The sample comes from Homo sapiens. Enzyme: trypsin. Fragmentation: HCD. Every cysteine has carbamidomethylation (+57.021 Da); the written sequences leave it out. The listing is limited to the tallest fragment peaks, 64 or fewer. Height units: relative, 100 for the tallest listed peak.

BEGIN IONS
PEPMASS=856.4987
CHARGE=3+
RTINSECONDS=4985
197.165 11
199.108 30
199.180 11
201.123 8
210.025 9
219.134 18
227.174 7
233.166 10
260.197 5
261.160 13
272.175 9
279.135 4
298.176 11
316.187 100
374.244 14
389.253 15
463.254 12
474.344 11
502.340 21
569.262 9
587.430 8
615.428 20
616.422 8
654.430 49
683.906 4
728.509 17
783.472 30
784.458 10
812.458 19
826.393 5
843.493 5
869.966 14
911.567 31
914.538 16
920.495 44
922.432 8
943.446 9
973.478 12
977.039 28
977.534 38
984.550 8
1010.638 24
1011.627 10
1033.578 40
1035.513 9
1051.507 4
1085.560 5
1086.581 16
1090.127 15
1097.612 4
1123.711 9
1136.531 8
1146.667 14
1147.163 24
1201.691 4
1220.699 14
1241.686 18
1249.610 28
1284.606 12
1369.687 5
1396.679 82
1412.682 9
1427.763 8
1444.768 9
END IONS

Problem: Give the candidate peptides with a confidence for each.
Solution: KFLILITDGEAQDIVKEPAVVLR [near certain]

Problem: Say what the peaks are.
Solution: 374.244 (FLI internal); 389.253 (b3); 474.344 (a4); 502.340 (b4); 587.430 (a5); 615.428 (b5); 654.430 (y6); 683.906 (y12++); 728.509 (b6); 783.472 (y7); 812.458 (y15++); 869.966 (y16++); 911.567 (y8); 920.495 (y17++); 977.039 (y18++); 977.534 (y18++ isotope); 1010.638 (y9); 1033.578 (y19++); 1090.127 (y20++); 1123.711 (y10); 1146.667 (y21++); 1147.163 (y21++ isotope); 1201.691 (b11); 1444.768 (b13)

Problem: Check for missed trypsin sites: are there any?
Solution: Missed cleavages: 2; C-terminal to K1 and K16.

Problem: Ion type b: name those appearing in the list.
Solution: b3, b4, b5, b6, b11 and b13.

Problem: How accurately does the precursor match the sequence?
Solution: The calculated m/z comes out at 856.4984, for an error of +0.3 ppm.

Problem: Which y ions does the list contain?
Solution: y6, y7, y8, y9, y10, y12, y15, y16, y17, y18, y19, y20 and y21.